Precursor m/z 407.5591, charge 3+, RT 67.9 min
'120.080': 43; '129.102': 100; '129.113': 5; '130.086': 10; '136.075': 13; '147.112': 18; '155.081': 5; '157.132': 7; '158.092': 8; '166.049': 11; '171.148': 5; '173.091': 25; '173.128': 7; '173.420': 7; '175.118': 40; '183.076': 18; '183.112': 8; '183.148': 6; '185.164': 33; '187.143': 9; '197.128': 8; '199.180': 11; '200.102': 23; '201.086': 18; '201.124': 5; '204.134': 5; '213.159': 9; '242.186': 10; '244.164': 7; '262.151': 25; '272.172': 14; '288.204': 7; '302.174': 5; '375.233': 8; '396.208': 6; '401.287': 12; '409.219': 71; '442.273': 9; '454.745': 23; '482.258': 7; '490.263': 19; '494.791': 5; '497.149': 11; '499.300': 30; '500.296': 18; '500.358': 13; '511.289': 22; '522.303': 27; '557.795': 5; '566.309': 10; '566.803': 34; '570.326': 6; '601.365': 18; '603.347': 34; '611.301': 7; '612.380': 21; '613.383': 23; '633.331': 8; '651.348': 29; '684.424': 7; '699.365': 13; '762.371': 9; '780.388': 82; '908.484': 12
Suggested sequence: AQLKEELFSR (secure, 99%)
Formula: C54H89N15O17
Calculated mass: 1219.6561 Da
Matched intensity: 46%
Fragment annotation:
'120.080': 43 <imm. F>; '129.102': 100 <?>; '129.113': 5 <imm. R>; '130.086': 10 <?>; '136.075': 13 <?>; '147.112': 18 <?>; '155.081': 5 <?>; '157.132': 7 <?>; '158.092': 8 <y1-NH3>; '166.049': 11 <?>; '171.148': 5 <?>; '173.091': 25 <?>; '173.128': 7 <?>; '173.420': 7 <?>; '175.118': 40 <y1>; '183.076': 18 <b2-NH3>; '183.112': 8 <?>; '183.148': 6 <?>; '185.164': 33 <?>; '187.143': 9 <?>; '197.128': 8 <?>; '199.180': 11 <?>; '200.102': 23 <b2>; '201.086': 18 <?>; '201.124': 5 <?>; '204.134': 5 <?>; '213.159': 9 <?>; '242.186': 10 <internal LK>; '244.164': 7 <?>; '262.151': 25 <y2>; '272.172': 14 <?>; '288.204': 7 <?>; '302.174': 5 <?>; '375.233': 8 <?>; '396.208': 6 <?>; '401.287': 12 <?>; '409.219': 71 <y3>; '442.273': 9 <?>; '454.745': 23 <y7(2+)>; '482.258': 7 <?>; '490.263': 19 <?>; '494.791': 5 <?>; '497.149': 11 <?>; '499.300': 30 <?>; '500.296': 18 <?>; '500.358': 13 <?>; '511.289': 22 <y8(2+)>; '522.303': 27 <y4>; '557.795': 5 <?>; '566.309': 10 <y9-H2O(2+)>; '566.803': 34 <y9-NH3(2+)>; '570.326': 6 <b5>; '601.365': 18 <?>; '603.347': 34 <?>; '611.301': 7 <?>; '612.380': 21 <?>; '613.383': 23 <?>; '633.331': 8 <y5-H2O>; '651.348': 29 <y5>; '684.424': 7 <?>; '699.365': 13 <b6>; '762.371': 9 <y6-H2O>; '780.388': 82 <y6>; '908.484': 12 <y7>

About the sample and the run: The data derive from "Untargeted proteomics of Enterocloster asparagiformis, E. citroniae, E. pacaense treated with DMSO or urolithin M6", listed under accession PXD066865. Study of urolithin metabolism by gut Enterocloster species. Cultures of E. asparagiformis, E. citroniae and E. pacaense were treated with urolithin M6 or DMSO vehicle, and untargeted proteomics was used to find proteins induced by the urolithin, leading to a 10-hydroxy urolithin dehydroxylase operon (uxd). Experimental condition: material: cell lysate; treatment: vehicle (DMSO); time: 4 h. The digesting enzyme was trypsin. Which instrument? Orbitrap Fusion.